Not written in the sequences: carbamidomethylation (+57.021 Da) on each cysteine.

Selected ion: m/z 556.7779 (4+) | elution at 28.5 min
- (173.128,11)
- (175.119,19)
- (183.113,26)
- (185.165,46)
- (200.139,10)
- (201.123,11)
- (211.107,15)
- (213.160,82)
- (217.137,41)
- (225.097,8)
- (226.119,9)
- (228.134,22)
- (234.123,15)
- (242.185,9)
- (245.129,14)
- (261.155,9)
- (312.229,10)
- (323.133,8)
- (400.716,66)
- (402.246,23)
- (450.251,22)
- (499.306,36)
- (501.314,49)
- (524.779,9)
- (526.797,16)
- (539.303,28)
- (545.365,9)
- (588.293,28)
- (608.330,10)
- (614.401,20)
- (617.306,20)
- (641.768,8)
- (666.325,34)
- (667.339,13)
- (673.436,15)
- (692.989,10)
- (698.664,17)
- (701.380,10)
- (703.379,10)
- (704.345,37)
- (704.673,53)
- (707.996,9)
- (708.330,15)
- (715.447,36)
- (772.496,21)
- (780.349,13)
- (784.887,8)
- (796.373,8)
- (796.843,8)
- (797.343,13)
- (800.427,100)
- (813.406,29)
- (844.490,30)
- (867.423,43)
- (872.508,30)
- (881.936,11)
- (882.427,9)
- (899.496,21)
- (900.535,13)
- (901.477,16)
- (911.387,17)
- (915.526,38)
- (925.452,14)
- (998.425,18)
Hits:
- LNFSHGSHEYHAETIVNIR (99%)
Modifications: none | Chemical formula: C98H146N30O30 | Calculated mass: 2223.0821 Da | Organism: Psylliodes chrysocephalus | Neutral mass: 2223.082 Da | Stretches of unproven order: S7-E9, N17-I18
Labelled peaks:
y18^3+ M+1 704.673
y4 501.314
y8 915.526
y18^3+ 704.345
y6 715.447
y17^3+ 666.325
y7 844.490
y14^2+ 813.406
y15^3+ 588.293
y3 402.246
b2 228.134
y16^3+ 617.306
y5 614.401
y1 175.119
y9^2+ 526.797
b2-NH3 211.107
y16^2+ 925.452
b14-NH3^2+ 797.343
y15^2+ 881.936
y10^2+ 608.330
a2 200.139
b14-H2O^2+ 796.843
y13^2+ 784.887
Probably mixed in: VIVPADTAAVR (2+), giving b2 213.160, b3 312.229, y7 703.379, y8 800.427, y9 899.496

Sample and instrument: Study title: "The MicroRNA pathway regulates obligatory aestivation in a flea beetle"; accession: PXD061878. The biological source of the sample is Psylliodes chrysocephalus. Recorded for this sample: material: whole body, adult females (pool of 4). Enzyme: trypsin. Setup: Q Exactive, HCD.